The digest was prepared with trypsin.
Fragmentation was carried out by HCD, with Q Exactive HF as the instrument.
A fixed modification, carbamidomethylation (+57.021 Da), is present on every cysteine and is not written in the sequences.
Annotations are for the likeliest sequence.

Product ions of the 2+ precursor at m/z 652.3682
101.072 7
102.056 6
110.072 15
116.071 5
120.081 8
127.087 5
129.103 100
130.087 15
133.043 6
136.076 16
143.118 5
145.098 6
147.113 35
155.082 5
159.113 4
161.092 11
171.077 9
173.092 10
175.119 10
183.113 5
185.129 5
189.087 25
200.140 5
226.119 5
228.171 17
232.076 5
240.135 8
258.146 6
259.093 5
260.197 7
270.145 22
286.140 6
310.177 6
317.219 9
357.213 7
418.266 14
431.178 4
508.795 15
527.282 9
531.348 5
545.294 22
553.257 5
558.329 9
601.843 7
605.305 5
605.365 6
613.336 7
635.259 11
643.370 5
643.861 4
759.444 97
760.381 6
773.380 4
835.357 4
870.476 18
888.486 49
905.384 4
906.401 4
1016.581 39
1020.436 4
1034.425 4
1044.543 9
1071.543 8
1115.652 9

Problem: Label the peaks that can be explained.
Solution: y1 (147.113) | y2 (260.197) | y3 (317.219) | y4 (418.266) | y5 (531.348) | y7 (759.444) | y8 (888.486) | y9 (1016.581) | y9++ (508.795) | y10 (1115.652) | y10++ (558.329) | y11++ (601.843) | b2 (189.087) | b5 (545.294) | b7 (773.380) | b10 (1044.543) | y1-H2O (129.103) | y1-NH3 (130.087) | y8-H2O (870.476) | b2-H2O (171.077) | b3-H2O (270.145) | b5-H2O (527.282) | a2 (161.092) | precursor-H2O++ (643.370) | precursor-NH3++ (643.861) | int. VK (228.171) | int. KE-H2O (240.135) | int. KE (258.146) | int. VKE (357.213) | int. PMLTGI (613.336) | E immonium (102.056)

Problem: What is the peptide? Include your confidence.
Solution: TSVKEPMLTGIK
Conf.: near certain, 99%